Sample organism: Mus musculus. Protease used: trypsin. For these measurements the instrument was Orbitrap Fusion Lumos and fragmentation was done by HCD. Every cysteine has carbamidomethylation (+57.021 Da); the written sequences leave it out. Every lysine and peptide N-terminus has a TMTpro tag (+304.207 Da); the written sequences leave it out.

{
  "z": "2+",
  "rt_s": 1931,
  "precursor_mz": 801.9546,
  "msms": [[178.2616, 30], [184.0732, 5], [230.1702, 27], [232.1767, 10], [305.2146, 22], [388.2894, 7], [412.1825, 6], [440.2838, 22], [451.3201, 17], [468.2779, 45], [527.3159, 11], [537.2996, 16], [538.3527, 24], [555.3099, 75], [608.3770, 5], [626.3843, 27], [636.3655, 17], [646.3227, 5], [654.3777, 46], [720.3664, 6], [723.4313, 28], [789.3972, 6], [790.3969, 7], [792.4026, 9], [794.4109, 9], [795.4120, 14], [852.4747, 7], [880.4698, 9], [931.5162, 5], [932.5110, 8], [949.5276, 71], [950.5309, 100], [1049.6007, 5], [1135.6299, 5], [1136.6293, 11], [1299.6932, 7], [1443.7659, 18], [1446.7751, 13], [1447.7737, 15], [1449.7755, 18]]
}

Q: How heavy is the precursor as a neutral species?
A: The expression (m/z − 1.00728) × 2 evaluates to 1601.895 Da.

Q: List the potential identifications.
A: YSVPEGQSK - 0.99

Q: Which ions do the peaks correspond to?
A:
b2 555.3099
y6 949.5276
b3 654.3777
b1 468.2779
y4 723.4313
a3 626.3843
y2 538.3527
tag ion 305.2146
a1 440.2838
y1 451.3201
b3-H2O 636.3655
b2-H2O 537.2996
a2 527.3159
b5 880.4698
y5 852.4747
int(PEGQ) 412.1825
y8 1135.6299
y6-H2O 931.5162

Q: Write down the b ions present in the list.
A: b1, b2, b3 and b5.

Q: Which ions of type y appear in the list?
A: y1, y2, y4, y5, y6 and y8.